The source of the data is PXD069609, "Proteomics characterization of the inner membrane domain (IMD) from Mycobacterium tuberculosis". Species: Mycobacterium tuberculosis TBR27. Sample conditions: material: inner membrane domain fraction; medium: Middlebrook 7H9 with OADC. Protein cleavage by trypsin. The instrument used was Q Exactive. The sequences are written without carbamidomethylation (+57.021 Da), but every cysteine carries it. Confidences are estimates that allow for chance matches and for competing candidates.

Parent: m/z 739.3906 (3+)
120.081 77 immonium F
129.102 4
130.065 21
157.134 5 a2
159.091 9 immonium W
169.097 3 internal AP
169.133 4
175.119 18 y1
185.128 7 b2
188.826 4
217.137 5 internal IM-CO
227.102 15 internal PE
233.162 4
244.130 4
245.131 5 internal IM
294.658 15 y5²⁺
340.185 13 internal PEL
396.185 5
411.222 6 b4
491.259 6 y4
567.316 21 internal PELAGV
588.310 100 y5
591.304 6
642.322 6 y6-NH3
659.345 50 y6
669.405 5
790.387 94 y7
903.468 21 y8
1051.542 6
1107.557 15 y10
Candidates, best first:
1) LAPELAGVWTAGFIMAPTNTR, probability 0.90
Modifications: none
Bonds covered: 9 of 20
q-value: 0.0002
Source protein: Putative trans-acting enoyl reductase Rv2449c (Rv2449c, O53176)
Location: 235-255
Protein's organism: Mycobacterium tuberculosis
Observed mass: 2215.150 Da